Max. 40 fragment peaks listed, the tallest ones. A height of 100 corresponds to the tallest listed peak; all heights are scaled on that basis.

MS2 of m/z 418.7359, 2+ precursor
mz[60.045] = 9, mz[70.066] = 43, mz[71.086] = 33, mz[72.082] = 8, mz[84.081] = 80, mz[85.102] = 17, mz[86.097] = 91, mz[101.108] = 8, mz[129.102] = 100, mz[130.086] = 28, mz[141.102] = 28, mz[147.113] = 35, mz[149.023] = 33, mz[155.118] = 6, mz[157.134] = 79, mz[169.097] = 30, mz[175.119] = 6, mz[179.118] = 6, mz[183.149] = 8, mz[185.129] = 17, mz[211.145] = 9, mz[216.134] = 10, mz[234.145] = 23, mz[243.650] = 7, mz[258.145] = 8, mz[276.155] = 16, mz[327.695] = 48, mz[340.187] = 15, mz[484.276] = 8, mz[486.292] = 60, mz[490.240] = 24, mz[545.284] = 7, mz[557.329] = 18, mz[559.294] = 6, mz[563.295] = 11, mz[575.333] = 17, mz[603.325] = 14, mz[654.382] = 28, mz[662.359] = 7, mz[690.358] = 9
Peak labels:
imm. S 60.045
imm. K-17 84.081
imm. L/I 86.097
imm. K 101.108
y1-18 129.102
y1-17 130.086
y1 147.113
y2-18 216.134
y2 234.145
b4 490.240
a5 575.333
b5 603.325
a6 662.359
b6 690.358
Rank 1: EGRFISK
Estimated confidence: 35%
Lower-ranked matches: [Formyl]-GRFTISK - 10%
Another sequence also explains some of the peaks.

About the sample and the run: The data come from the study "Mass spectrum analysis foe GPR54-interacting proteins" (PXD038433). Derived from Mus musculus. The sample: strain: RAW264.7; material: macrophage cell line whole-cell lysate; time: 20 minutes; extract: anti-Gpr54 immunoprecipitation, on-bead tryptic digest. The proteins had been digested by trypsin. Precursors were fragmented using HCD; instrument: Q Exactive.